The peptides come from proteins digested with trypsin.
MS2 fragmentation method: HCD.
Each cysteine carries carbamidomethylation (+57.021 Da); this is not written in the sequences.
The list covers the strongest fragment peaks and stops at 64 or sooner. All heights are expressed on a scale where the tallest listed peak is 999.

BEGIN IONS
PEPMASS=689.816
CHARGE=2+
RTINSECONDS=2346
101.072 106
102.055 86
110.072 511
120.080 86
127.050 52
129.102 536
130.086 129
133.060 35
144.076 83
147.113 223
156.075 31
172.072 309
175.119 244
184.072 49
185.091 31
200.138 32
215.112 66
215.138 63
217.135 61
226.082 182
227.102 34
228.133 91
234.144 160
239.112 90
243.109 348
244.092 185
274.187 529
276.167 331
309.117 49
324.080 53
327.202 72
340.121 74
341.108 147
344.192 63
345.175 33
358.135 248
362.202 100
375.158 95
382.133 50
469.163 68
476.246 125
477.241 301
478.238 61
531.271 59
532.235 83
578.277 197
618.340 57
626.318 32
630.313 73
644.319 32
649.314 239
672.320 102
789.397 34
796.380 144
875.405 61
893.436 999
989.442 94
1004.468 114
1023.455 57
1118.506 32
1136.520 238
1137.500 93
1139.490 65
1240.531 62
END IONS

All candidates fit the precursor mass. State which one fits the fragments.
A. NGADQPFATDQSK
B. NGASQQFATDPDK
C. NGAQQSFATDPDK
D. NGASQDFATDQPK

Candidate A: NGADQPFATDQSK. Matching the b and y ions to the spectrum gives 11 for A, 4 for B, 4 for C and 4 for D.

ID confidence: 99%
Annotated peaks:
* 101.072 = immonium Q
* 120.080 = immonium F
* 129.102 = y1-H2O
* 130.086 = y1-NH3
* 144.076 = a2
* 147.113 = y1
* 172.072 = b2
* 215.112 = a3
* 226.082 = b3-NH3
* 234.144 = y2
* 243.109 = b3
* 244.092 = int. DQ
* 340.121 = b4-H2O
* 341.108 = b4-NH3
* 344.192 = y3-H2O
* 345.175 = y3-NH3
* 358.135 = b4
* 362.202 = y3
* 469.163 = b5-NH3
* 578.277 = y5
* 649.314 = y6
* 796.380 = y7
* 893.436 = y8
* 1004.468 = y9-NH3
* 1118.506 = y10-H2O
* 1136.520 = y10